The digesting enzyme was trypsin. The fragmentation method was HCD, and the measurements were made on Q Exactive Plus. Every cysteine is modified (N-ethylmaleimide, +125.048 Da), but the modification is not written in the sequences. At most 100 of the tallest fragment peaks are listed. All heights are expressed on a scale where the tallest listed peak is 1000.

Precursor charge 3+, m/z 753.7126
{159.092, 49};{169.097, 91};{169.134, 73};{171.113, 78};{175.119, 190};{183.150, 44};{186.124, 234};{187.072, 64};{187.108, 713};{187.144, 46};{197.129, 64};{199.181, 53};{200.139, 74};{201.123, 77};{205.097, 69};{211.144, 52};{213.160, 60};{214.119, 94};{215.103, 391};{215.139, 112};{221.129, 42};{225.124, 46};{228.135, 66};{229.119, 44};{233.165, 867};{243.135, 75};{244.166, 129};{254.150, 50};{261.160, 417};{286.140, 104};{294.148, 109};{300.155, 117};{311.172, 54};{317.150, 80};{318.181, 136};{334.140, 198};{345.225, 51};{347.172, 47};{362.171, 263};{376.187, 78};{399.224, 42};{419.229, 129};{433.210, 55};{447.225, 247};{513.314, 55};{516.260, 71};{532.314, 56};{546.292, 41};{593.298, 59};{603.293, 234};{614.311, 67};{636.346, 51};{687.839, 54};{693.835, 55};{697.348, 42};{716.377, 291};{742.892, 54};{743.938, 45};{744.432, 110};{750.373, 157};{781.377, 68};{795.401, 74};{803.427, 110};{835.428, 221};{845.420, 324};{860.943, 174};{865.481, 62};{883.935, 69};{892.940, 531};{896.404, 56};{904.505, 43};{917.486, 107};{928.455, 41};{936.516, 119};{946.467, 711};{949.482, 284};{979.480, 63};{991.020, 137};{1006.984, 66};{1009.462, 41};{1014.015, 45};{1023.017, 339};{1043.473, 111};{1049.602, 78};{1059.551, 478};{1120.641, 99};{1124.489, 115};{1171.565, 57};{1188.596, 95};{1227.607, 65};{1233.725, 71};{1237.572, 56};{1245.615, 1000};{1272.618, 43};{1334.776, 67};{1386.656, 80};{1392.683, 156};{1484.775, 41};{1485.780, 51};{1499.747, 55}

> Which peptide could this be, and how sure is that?
DVFIDGILNTKFDTSGLEM[Oxidation]K
Confidence: 99%
Alternative assignments: nothing close

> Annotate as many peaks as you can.
187.108 is a2, 215.103 is b2, 286.140 is internal IDG, 294.148 is y2, 300.155 is internal GLE, 362.171 is b3, 376.187 is internal FID, 399.224 is internal IDGI, 433.210 is internal FIDG, 593.298 is y5, 693.835 is y12²⁺, 750.373 is y13²⁺, 781.377 is y7, 803.427 is y15-CH4SO²⁺, 835.428 is y15²⁺, 860.943 is y16-CH4SO²⁺, 883.935 is y16-H2O²⁺, 892.940 is y16²⁺, 896.404 is y8, 917.486 is y17-CH4SO²⁺, 949.482 is y17²⁺, 979.480 is y9-CH4SO, 991.020 is y18-CH4SO²⁺, 1014.015 is y18-H2O²⁺, 1023.017 is y18²⁺, 1043.473 is y9, 1171.565 is y10, 1272.618 is y11, 1386.656 is y12, 1499.747 is y13
Likely co-fragmented peptide: IFGELTELSCLR, charge 2, m/z 753.39; its peaks: 175.119 is y1, 261.160 is b2, 318.181 is b3, 447.225 is b4, 516.260 is y3, 603.293 is y4, 716.377 is y5, 845.420 is y6, 946.467 is y7, 1059.551 is y8, 1188.596 is y9, 1245.615 is y10, 1392.683 is y11